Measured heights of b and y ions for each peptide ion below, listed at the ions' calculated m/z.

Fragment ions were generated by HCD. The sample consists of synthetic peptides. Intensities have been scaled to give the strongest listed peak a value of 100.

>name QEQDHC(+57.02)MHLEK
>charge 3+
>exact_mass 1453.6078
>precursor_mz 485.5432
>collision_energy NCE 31
Ion m/z | RA | annotation
147.113 | 100 | y1+
258.108 | 18 | b2+
263.653 | 11 | y4++
276.155 | 52 | y2+
329.173 | 6 | y5++
389.239 | 51 | y3+
409.188 | 32 | y6++
465.166 | 3 | b7++
477.718 | 98 | y7++
526.298 | 43 | y4+
533.695 | 9 | b8++
535.231 | 63 | y8++
599.261 | 16 | y9++
654.758 | 34 | b10++
657.339 | 30 | y5+
663.782 | 19 | y10++
817.370 | 52 | y6+
954.428 | 8 | y7+
END

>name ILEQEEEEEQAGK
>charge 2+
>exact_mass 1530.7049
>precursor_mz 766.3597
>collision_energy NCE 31
Ion m/z | RA | annotation
147.113 | 23 | y1+
204.134 | 48 | y2+
227.175 | 100 | b2+
275.171 | 47 | y3+
356.218 | 14 | b3+
403.230 | 27 | y4+
588.754 | 10 | y10++
613.319 | 8 | b5+
661.315 | 40 | y6+
790.358 | 45 | y7+
919.400 | 73 | y8+
1048.443 | 80 | y9+
1176.501 | 44 | y10+
1305.544 | 83 | y11+
1418.628 | 20 | y12+
END

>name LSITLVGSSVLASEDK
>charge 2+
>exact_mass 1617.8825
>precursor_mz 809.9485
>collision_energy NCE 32
Ion m/z | RA | annotation
147.113 | 3 | y1+
201.123 | 13 | b2+
262.140 | 9 | y2+
314.207 | 11 | b3+
391.182 | 4 | y3+
415.255 | 21 | b4+
478.214 | 25 | y4+
528.339 | 5 | b5+
549.251 | 26 | y5+
627.408 | 2 | b6+
662.336 | 22 | y6+
761.404 | 7 | y7+
848.436 | 11 | y8+
935.468 | 19 | y9+
992.490 | 100 | y10+
1091.558 | 68 | y11+
1204.642 | 21 | y12+
1305.690 | 21 | y13+
1418.774 | 2 | y14+
1505.806 | 1 | y15+
END

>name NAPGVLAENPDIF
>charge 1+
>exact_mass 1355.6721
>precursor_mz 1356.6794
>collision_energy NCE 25
Ion m/z | RA | annotation
340.162 | 2 | b4+
439.230 | 10 | b5+
491.250 | 20 | y4+
552.314 | 15 | b6+
605.293 | 15 | y5+
623.351 | 19 | b7+
752.394 | 35 | b8+
805.373 | 10 | y7+
866.437 | 65 | b9+
918.457 | 13 | y8+
963.489 | 4 | b10+
1017.525 | 1 | y9+
1078.516 | 10 | b11+
1171.599 | 100 | y11+
1191.600 | 37 | b12+
1242.636 | 6 | y12+
END

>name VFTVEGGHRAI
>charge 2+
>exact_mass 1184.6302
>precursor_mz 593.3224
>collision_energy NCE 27
Ion m/z | RA | annotation
247.144 | 43 | b2+
348.192 | 34 | b3+
359.240 | 7 | y3+
370.196 | 7 | y7++
419.730 | 11 | y8++
447.260 | 2 | b4+
470.254 | 61 | y9++
492.257 | 9 | b9++
496.299 | 9 | y4+
527.775 | 11 | b10++
543.788 | 34 | y10++
553.320 | 11 | y5+
576.303 | 5 | b5+
610.342 | 75 | y6+
739.385 | 100 | y7+
827.405 | 2 | b8+
838.453 | 45 | y8+
939.501 | 89 | y9+
1086.569 | 7 | y10+
END

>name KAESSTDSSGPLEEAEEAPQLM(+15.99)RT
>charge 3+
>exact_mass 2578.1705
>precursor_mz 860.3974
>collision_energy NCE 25
Ion m/z | RA | annotation
200.139 | 2 | b2+
276.167 | 11 | y2+
329.182 | 5 | b3+
381.202 | 44 | y6++
416.214 | 3 | b4+
416.721 | 10 | y7++
423.202 | 10 | y3+
481.242 | 1 | y8++
503.246 | 3 | b5+
524.233 | 7 | b11++
536.286 | 9 | y4+
545.763 | 1 | y9++
580.775 | 7 | b12++
581.282 | 4 | y10++
604.294 | 3 | b6+
645.296 | 14 | b13++
645.803 | 8 | y11++
664.345 | 4 | y5+
709.818 | 19 | b14++
710.325 | 12 | y12++
719.321 | 7 | b7+
745.336 | 16 | b15++
761.397 | 100 | y6+
806.353 | 5 | b8+
809.858 | 12 | b16++
815.393 | 3 | y14++
832.435 | 32 | y7+
874.379 | 11 | b17++
893.385 | 7 | b9+
909.897 | 7 | b18++
950.406 | 13 | b10+
961.477 | 20 | y8+
1078.995 | 1 | b21++
1090.520 | 14 | y9+
1160.543 | 9 | b12+
1161.557 | 11 | y10+
1289.586 | 5 | b13+
1290.599 | 6 | y11+
1418.628 | 2 | b14+
1419.642 | 2 | y12+
END

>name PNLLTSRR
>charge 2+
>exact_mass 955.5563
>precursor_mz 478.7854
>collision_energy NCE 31
Ion m/z | RA | annotation
175.119 | 98 | y1+
212.103 | 100 | b2+
325.187 | 61 | b3+
331.220 | 3 | y2+
373.238 | 13 | y6++
418.252 | 11 | y3+
430.259 | 34 | y7++
438.271 | 10 | b4+
519.300 | 29 | y4+
632.384 | 34 | y5+
782.452 | 30 | b7+
859.511 | 26 | y7+
END